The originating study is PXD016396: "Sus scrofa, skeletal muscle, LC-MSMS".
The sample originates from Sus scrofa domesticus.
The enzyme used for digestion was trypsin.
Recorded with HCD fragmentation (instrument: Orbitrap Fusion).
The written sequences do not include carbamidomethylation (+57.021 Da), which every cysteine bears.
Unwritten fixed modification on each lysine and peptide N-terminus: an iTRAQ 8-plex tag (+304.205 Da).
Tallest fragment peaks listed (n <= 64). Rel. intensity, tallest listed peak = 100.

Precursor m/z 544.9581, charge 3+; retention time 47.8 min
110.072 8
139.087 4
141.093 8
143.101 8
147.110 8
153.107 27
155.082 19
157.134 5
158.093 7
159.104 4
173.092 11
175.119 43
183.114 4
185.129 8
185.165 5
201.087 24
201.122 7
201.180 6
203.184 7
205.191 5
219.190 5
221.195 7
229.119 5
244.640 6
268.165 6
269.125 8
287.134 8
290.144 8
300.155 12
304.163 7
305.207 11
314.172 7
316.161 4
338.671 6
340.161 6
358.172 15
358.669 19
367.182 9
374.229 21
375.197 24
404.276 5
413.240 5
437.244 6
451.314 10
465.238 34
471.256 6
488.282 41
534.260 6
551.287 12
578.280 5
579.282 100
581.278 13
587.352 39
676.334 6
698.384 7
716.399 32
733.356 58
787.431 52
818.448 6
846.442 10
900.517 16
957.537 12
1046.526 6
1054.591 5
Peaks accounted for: 175.119 is y1 +R, 304.163 is y2 +E, 375.197 is y3 +A, 488.282 is y4 +I, 587.352 is y5 +V, 716.399 is y6 +E, 787.431 is y7 +A, 900.517 is y8 +L, 957.537 is y9 +G, 1054.591 is y10 +P, 465.238 is b1 +C, 579.282 is b2 +N, 676.334 is b3 +P, 733.356 is b4 +G, 846.442 is b5 +L, 1046.526 is b7 +AE, 158.093 is y1-NH3, 287.134 is y2-NH3, 358.172 is y3-NH3, 471.256 is y4-NH3, 698.384 is y6-H2O, 437.244 is a1, 551.287 is a2, 818.448 is a5, 155.082 is internal PG, 157.134 is internal LA-CO, 173.092 is internal AE-CO, 185.129 is internal LA, 201.087 is internal AE, 201.122 is internal EV-CO, 229.119 is internal EV, 268.165 is internal PGL, 269.125 is internal NPG, 300.155 is internal AEV, 314.172 is internal LAE, 413.240 is internal LAEV
Top hit: CNPGLAEVIAER
Chance of being right: 99%
Modified residues: only the fixed ones | Monoisotopic mass: 1631.8608 Da | Intensity explained: 74% | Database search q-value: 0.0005